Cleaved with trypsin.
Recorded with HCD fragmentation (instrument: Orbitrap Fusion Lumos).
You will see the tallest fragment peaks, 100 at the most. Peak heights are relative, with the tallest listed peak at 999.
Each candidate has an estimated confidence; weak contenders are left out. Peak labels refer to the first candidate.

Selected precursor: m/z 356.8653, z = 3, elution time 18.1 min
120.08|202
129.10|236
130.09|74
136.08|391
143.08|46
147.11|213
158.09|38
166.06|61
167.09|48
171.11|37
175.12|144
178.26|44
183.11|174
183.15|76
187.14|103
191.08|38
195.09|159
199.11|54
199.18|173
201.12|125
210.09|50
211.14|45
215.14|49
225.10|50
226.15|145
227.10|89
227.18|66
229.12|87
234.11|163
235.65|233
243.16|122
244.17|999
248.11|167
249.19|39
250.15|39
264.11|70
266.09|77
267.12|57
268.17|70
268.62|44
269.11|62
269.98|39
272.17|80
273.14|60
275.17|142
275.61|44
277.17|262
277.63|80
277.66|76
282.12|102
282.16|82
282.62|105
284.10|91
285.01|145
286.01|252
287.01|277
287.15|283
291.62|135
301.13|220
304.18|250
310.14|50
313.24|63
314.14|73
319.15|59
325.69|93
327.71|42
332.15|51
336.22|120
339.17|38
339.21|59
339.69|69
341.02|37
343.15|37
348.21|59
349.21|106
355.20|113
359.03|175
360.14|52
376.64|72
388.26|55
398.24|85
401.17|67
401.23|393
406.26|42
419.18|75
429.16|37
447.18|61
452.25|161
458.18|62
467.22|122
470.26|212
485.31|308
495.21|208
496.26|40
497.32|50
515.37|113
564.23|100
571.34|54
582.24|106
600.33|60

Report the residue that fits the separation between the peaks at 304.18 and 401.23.
The interval measures 97.05 and matches proline (P), residue mass 97.05.

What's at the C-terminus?
Lysine, K.

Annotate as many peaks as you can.
147.11 [y1 +K]; 244.17 [y2 +P]; 470.26 [y4 +PE]; 304.18 [b2 +FR]; 401.23 [b3 +P]; 129.10 [y1-H2O]; 130.09 [y1-NH3]; 226.15 [y2-H2O]; 355.20 [y3-H2O]; 452.25 [y4-H2O]; 287.15 [b2-NH3]; 339.69 [b6-H2O++]; 120.08 [imm(F)]

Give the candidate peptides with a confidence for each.
FRPPTPEPK - 95%